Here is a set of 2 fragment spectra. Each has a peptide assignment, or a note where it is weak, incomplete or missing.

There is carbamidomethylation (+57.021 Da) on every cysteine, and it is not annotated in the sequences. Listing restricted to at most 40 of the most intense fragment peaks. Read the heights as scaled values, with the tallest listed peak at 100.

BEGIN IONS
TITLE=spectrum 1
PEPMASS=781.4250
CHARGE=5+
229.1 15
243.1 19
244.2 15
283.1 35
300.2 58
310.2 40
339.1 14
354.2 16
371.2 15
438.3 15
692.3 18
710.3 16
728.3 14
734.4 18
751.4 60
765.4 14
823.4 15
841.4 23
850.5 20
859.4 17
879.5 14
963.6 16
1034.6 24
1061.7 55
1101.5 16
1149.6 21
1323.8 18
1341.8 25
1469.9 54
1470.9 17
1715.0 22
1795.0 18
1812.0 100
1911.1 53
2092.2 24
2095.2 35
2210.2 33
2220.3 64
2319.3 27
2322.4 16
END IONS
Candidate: EGNAN[Deamidated]GTTLLEALDAIVPPSRPTDKPLRLPLQDVYK, fair
Fragment assignments:
y2 310.2
y6 765.4
y11 1341.8
y12 1469.9
y19 2220.3
y20 2319.3
b9 859.4
b11 1101.5
y11-18 1323.8
b3-18 283.1
b4-18 354.2
b8-18 728.3
b9-18 841.4
y12 iso1 1470.9

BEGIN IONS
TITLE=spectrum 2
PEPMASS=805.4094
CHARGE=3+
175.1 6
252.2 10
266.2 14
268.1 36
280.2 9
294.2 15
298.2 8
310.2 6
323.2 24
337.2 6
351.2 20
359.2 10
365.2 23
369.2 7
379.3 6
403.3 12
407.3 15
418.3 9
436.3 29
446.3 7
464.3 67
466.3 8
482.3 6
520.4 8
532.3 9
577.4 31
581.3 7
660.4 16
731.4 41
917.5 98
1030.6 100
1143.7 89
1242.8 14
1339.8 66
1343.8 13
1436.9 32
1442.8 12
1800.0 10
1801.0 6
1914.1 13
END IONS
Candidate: SDPSILGGMIVSIGDKYVDMSTK selected as M+1, good
Mods: none | Explained intensity: 21%
Fragment assignments:
y4 466.3
y5 581.3
y10 1143.7
y12 1343.8
y17 1801.0
y18 1914.1
b4-18 369.2
b5-18 482.3
a2 175.1
a4 359.2
a13 1242.8
y13 or b15 1442.8

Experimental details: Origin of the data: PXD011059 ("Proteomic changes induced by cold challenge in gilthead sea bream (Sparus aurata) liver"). The sample was sourced from Sparus aurata. Enzyme used for proteolysis: trypsin. Acquisition was done on Q-Tof Ultima. The fragment scans are low resolution (about ±0.5 m/z).